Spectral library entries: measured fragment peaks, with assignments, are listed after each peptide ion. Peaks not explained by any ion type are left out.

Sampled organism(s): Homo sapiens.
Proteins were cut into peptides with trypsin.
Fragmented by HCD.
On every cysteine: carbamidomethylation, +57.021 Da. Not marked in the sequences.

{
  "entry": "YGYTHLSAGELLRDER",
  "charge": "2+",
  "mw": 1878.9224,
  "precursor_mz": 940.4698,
  "peakList": {"110.072": [4, "H immonium"], "112.087": [2, "R-NH3 immonium"], "136.076": [6, "Y immonium"], "157.109": [1, "y1-H2O"], "158.092": [1, "y1-NH3"], "175.119": [24, "y1"], "221.092": [1, "b2"], "223.156": [1, "HL-CO internal"], "239.114": [2, "TH internal"], "251.150": [3, "HL internal"], "286.151": [2, "y2-H2O"], "287.136": [2, "y2-NH3"], "304.162": [100, "y2"], "384.153": [2, "b3"], "401.179": [1, "y3-H2O"], "419.189": [4, "y3"], "485.205": [1, "b4"], "575.288": [1, "y4"], "594.267": [4, "a5"], "604.251": [3, "b5-H2O"], "622.262": [7, "b5"], "629.842": [1, "y11^2"], "689.857": [3, "y12-NH3^2"], "698.370": [7, "y12^2"], "707.350": [5, "a6"], "717.338": [1, "b6-H2O"], "735.346": [9, "b6"], "740.381": [3, "y13-NH3^2"], "748.893": [4, "y13^2"], "784.431": [1, "y6-NH3"], "801.458": [4, "y6"], "804.372": [1, "b7-H2O"], "822.372": [3, "b7"], "830.429": [3, "y14^2"], "853.415": [2, "b15^2"], "858.939": [1, "y15^2"], "859.445": [2, "y15^2+i"], "875.408": [1, "b8-H2O"], "893.420": [3, "b8"], "931.464": [21, "precursor-H2O^2"], "931.960": [47, "precursor-NH3^2"], "950.445": [1, "b9"], "970.493": [3, "y8-NH3"], "987.522": [2, "y8"], "1041.536": [3, "y9-NH3"], "1058.564": [2, "y9"], "1079.478": [4, "b10"], "1127.577": [1, "y10-H2O"], "1128.568": [9, "y10-NH3"], "1145.590": [6, "y10"], "1192.570": [2, "b11"], "1241.654": [4, "y11-NH3"], "1258.679": [3, "y11"], "1378.713": [2, "y12-NH3"], "1395.736": [1, "y12"], "1461.748": [2, "b13"], "1479.765": [2, "y13-NH3"], "1559.752": [2, "b14-NH3"], "1576.778": [42, "b14"], "1705.821": [5, "b15"]}
}
ID confidence: confident, 99%

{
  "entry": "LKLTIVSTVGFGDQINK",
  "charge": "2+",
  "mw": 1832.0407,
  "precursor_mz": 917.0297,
  "peakList": {"120.082": [8, "F immonium"], "129.103": [69, "y1-H2O"], "130.088": [4, "y1-NH3"], "242.188": [35, "b2"], "261.158": [23, "y2"], "337.261": [10, "b3-H2O"], "355.272": [31, "b3"], "374.241": [9, "y3"], "456.319": [30, "b4"], "502.305": [6, "y4"], "569.408": [34, "b5"], "617.322": [7, "y5"], "668.476": [37, "b6"], "674.348": [26, "y6"], "821.410": [11, "y7"], "878.437": [54, "y8"], "908.535": [10, "precursor-NH3^2"], "977.516": [25, "y9"], "1078.561": [32, "y10"], "1165.598": [100, "y11"], "1264.667": [80, "y12"], "1377.757": [23, "y13"], "1478.798": [25, "y14"], "1591.879": [13, "y15"]}
}
ID confidence: confident, 99%

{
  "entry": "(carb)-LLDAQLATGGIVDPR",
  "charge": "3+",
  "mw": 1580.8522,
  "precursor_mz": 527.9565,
  "peakList": {"185.128": [1, "LA internal"], "187.071": [3, "DA internal"], "200.103": [4, "AQ internal"], "201.123": [1, "LD-CO internal"], "213.086": [1, "DP internal"], "216.097": [2, "TGG internal"], "228.134": [6, "GGI internal"], "229.117": [3, "LD internal"], "242.149": [2, "QL internal"], "255.145": [2, "y2-NH3"], "270.181": [5, "b2"], "272.171": [100, "y2"], "300.154": [2, "LDA internal"], "313.188": [2, "AQL internal"], "315.129": [8, "DAQ internal"], "329.182": [1, "TGGI internal"], "385.207": [7, "b3"], "387.197": [3, "y3"], "428.213": [16, "LDAQ internal"], "456.244": [5, "b4"], "486.266": [8, "y4"], "584.304": [3, "b5"], "599.356": [3, "y5"], "656.372": [7, "y6"], "680.361": [1, "b6-NH3"], "695.380": [2, "y7-H2O"], "697.391": [4, "b6"], "713.391": [13, "y7"], "814.440": [14, "y8"], "867.468": [5, "y9-H2O"], "885.476": [9, "y9"], "980.548": [2, "y10-H2O"], "998.566": [4, "y10"]}
}
ID confidence: confident, 99%

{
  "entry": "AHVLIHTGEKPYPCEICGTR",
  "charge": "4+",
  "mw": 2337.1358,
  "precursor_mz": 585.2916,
  "peakList": {"102.055": [4, "E immonium"], "110.072": [78, "H immonium"], "133.043": [5, "C(cam) immonium"], "136.076": [10, "Y immonium"], "159.077": [4, "TG internal"], "175.119": [16, "y1"], "181.109": [28, "a2"], "185.165": [10, "VL-CO internal"], "209.104": [100, "b2"], "209.140": [6, "HV-CO internal"], "213.160": [10, "VL internal"], "230.096": [7, "PC-CO internal"], "233.129": [18, "PY-CO internal"], "237.135": [8, "HV internal"], "239.114": [6, "HT internal"], "251.151": [8, "IH internal"], "258.091": [10, "PC internal"], "261.124": [9, "PY internal"], "308.172": [37, "b3"], "333.188": [16, "y3"], "336.204": [13, "b6^2"], "350.220": [4, "HVL internal"], "386.727": [5, "b7^2"], "387.133": [9, "PCE internal"], "421.256": [23, "b4"], "463.302": [7, "HVLI internal"], "476.193": [7, "y4-NH3"], "487.714": [4, "y8-H2O^2"], "493.219": [59, "y4"], "496.718": [43, "y8^2"], "506.346": [4, "a5"], "534.341": [17, "b5"], "580.790": [7, "precursor-H2O^4"], "581.039": [8, "precursor-NH3^4"], "602.276": [9, "y15^3"], "606.303": [37, "y5"], "671.401": [5, "b6"], "673.866": [4, "b12^2"], "690.825": [5, "y11^2"], "710.686": [6, "y18^3"], "735.346": [33, "y6"], "783.857": [7, "y13^2"], "834.380": [16, "y14^2"], "893.905": [4, "y15-H2O^2"], "895.376": [34, "y7"], "902.910": [7, "y15^2"], "958.514": [4, "b9"], "992.429": [56, "y8"], "1155.492": [5, "y9"], "1252.547": [24, "y10"]}
}
ID confidence: confident, 99%